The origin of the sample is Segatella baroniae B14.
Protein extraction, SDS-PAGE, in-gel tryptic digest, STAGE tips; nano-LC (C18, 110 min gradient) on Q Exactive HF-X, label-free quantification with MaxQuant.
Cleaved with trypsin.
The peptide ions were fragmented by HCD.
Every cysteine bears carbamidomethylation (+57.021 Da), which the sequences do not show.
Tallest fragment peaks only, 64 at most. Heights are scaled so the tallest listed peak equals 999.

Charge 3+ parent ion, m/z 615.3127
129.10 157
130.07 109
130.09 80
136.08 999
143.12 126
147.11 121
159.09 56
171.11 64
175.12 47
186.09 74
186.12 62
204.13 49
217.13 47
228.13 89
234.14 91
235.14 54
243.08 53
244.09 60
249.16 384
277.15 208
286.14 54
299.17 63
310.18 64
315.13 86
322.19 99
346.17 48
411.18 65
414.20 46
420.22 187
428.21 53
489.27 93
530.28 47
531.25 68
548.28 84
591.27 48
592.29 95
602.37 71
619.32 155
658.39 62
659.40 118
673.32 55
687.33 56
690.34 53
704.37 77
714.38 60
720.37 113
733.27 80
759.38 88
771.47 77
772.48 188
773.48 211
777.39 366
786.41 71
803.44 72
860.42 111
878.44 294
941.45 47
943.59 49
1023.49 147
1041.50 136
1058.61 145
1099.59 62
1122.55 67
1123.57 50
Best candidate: LYLNAEVYTGTAQWSK - 99%
Formula: C85H126N20O26 | Calculated monoisotopic mass: 1842.9152 Da | Backbone bonds with an ion: 11 of 15 | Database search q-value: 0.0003 | From protein: Outer membrane protein (PBR_0331, D8DXY2) | Protein positions: 226-241 | Measured neutral mass: 1842.916 Da | Residues whose order the peaks leave open: L1-Y2, L3-E6
Identified fragments: 129.10 y1-H2O, 130.09 y1-NH3, 136.08 immonium Y, 147.11 y1, 159.09 immonium W, 186.09 internal-NA, 228.13 internal-LN, 234.14 y2, 249.16 a2, 277.15 b2, 299.17 internal-LNA, 315.13 internal-NAE, 414.20 internal-NAEV, 420.22 y3, 530.28 y4-H2O, 531.25 y4-NH3, 548.28 y4, 619.32 y5, 687.33 b6-NH3, 704.37 b6, 720.37 y6, 759.38 y7-H2O, 777.39 y7, 786.41 b7-NH3, 860.42 y8-H2O, 878.44 y8, 1023.49 y9-H2O, 1041.50 y9, 1122.55 y10-H2O